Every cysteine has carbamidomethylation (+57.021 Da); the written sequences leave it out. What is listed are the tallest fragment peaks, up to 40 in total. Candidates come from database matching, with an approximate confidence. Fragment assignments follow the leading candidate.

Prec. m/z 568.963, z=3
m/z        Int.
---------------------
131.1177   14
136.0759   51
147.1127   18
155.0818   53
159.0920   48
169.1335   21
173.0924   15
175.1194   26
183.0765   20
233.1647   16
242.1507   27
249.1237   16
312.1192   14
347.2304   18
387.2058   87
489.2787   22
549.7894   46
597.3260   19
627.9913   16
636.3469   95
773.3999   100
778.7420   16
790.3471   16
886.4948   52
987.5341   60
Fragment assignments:
| m/z | ion |
|---|---|
| 175.1194 | y1 |
| 489.2787 | y4 |
| 636.3469 | y5 |
| 773.3999 | y6 |
| 387.2058 | y6²⁺ |
| 886.4948 | y7 |
| 987.5341 | y8 |
| 549.7894 | y9-NH3²⁺ |
| 183.0765 | b2-H2O |
| 312.1192 | b3-H2O |
| 173.0924 | a2 |
| 242.1507 | internal-LQ |
Likeliest peptide: EAEFLQTLHFNSLR - 0.90
PTMs: none; Molecular formula: C77H117N21O23; Theoretical neutral mass: 1703.8631 Da; Explained intensity: 64%; Protein match: sulfate adenylyltransferase (KK1_007666, A0A151U6V5); Residues: 3-16; Species: Cajanus cajan; Precursor neutral mass: 1703.867 Da; Order taken from the database: E1-Q6, N11-L13

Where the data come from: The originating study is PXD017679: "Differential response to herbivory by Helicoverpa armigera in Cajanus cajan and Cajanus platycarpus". The sample was prepared from Cajanus cajan. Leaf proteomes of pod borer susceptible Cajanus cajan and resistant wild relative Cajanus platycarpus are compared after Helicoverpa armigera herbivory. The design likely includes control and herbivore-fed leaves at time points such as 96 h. The sample: material: leaf. The enzyme used for digestion was trypsin. Spectra from Q Exactive HF.